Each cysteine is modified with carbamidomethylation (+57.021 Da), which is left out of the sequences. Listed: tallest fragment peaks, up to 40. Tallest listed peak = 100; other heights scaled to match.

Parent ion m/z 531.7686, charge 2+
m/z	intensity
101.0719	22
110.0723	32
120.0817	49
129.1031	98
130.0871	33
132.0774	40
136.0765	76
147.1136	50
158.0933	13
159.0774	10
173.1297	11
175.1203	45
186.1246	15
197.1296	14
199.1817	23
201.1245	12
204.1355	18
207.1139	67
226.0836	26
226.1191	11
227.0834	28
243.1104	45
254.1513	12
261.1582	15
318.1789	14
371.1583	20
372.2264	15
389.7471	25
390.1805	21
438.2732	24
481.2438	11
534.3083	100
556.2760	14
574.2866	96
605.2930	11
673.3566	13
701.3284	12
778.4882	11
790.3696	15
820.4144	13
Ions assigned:
  147.1136 y1 +K
  204.1355 y2 +G
  574.2866 y6
  673.3566 y7 +V
  243.1104 b2 +NQ
  390.1805 b3 +F
  129.1031 y1-H2O
  130.0871 y1-NH3
  186.1246 y2-H2O
  556.2760 y6-H2O
  226.0836 b2-NH3
  254.1513 VPG internal
  371.1583 PGTD internal
  101.0719 imm(Q)
  120.0817 imm(F)
Suggested sequence: NQFVPGTDGK (prob. 99%)
Chemical formula: C46H71N13O16
Calculated mass: 1061.5142 Da
Mass error: +8.0 ppm
Intensity explained: 45%
Protein: Proteasome subunit beta (PRE7, A0A1D8PLK1)
Protein positions: 181-190
Species: Candida albicans
Residues whose order the peaks leave open: N1-Q2, P5-D8

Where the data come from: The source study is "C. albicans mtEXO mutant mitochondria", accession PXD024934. The origin of the sample is Candida albicans. Sample conditions: material: isolated mitochondria; extract: FASP trypsin digest. Peptides were generated by digestion with trypsin. MS instrument: LTQ Orbitrap Elite | fragmentation: HCD.